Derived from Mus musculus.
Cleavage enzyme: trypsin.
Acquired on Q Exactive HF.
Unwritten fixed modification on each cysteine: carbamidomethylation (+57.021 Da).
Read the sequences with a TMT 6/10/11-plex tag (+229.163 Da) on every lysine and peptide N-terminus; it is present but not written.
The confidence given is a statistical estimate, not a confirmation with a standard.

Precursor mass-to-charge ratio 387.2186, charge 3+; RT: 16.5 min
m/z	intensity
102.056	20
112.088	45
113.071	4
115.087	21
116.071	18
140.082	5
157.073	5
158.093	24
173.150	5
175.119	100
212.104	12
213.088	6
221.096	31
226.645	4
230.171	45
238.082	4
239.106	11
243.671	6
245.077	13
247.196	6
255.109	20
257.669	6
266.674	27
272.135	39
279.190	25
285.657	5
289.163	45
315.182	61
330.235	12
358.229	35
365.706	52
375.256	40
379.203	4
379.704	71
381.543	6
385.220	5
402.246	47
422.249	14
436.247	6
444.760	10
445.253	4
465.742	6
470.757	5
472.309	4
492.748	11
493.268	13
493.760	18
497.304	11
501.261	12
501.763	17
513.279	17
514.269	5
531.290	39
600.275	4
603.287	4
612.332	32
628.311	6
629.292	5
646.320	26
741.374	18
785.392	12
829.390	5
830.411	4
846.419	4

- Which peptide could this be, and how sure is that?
  QRDELNR, firm

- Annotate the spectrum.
  102.056 immonium E
112.088 immonium R-NH3
158.093 y(1)-NH3
175.119 y(1)
230.171 cleaved tag
245.077 internal DE
257.669 b(2)²⁺
272.135 y(2)-NH3
289.163 y(2)
315.182 b(3)²⁺
330.235 a(1)
358.229 b(1)
379.704 b(4)²⁺
381.543 precursor-NH3³⁺
385.220 y(3)-NH3
402.246 y(3)
436.247 b(5)²⁺
493.268 b(6)²⁺
497.304 b(2)-NH3
513.279 y(4)-H2O
531.290 y(4)
612.332 b(3)-NH3
628.311 y(5)-H2O
629.292 y(5)-NH3
646.320 y(5)
741.374 b(4)-NH3
785.392 y(6)-NH3

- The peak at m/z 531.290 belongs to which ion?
  m/z 531.290 corresponds to y(4), i.e. the last 4 residues (ELNR), charge 1+.

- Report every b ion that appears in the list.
  b1, b2, b3, b4, b5 and b6.